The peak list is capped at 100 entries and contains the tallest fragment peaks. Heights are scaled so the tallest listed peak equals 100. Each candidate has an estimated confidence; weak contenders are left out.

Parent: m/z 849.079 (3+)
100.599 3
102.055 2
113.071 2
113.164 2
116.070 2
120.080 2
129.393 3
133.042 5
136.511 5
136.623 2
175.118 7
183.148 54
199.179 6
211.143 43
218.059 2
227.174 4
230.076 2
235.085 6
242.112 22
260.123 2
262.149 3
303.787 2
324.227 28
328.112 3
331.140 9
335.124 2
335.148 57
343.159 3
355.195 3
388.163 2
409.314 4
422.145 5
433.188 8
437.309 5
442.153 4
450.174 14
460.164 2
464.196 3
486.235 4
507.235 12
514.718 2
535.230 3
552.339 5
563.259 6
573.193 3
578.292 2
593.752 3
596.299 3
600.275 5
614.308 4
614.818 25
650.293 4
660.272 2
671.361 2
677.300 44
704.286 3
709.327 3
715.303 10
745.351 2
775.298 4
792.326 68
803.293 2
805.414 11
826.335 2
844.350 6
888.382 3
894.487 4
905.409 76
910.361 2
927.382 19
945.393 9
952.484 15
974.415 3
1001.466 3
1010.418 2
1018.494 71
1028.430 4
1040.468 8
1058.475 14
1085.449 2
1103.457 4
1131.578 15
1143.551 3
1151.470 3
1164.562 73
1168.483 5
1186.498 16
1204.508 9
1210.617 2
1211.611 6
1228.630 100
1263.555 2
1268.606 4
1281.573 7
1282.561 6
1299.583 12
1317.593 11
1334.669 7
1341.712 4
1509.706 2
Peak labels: {"175.118": "y1", "335.148": "y2", "450.174": "y3", "563.259": "y4", "677.300": "y5", "792.326": "y6", "905.409": "y7", "1018.494": "y8", "1131.578": "y9", "1228.630": "y10", "614.818": "y10^2", "1341.712": "y11", "671.361": "y11^2", "1143.551": "y20^2", "260.123": "b3", "1204.508": "b12", "1317.593": "b13", "660.272": "y5-NH3", "775.298": "y6-NH3", "888.382": "y7-NH3", "1001.466": "y8-NH3", "1210.617": "y10-H2O", "1211.611": "y10-NH3", "242.112": "b3-H2O", "1186.498": "b12-H2O", "593.752": "b12-H2O^2", "1299.583": "b13-H2O", "650.293": "b13-H2O^2", "1509.706": "b15-H2O", "183.148": "int LP-CO", "199.179": "int IL-CO", "211.143": "int LP", "227.174": "int IL", "230.076": "int DN", "324.227": "int LPI", "343.159": "int IDN", "437.309": "int LPIL", "552.339": "int PILID", "102.055": "imm(E)", "133.042": "imm(C(cam))"}
Rank 1: ASTAGSLM[+15.9949]N[-17.0265]DEKLPILIDNLDC[+57.0215]R (60%)
Precursor neutral mass: 2544.215 Da

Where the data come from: The sample was taken from Actinia fragacea. The peptides result from digestion with trypsin. The measurements used Q Exactive HF as the mass spectrometer and HCD for fragmentation.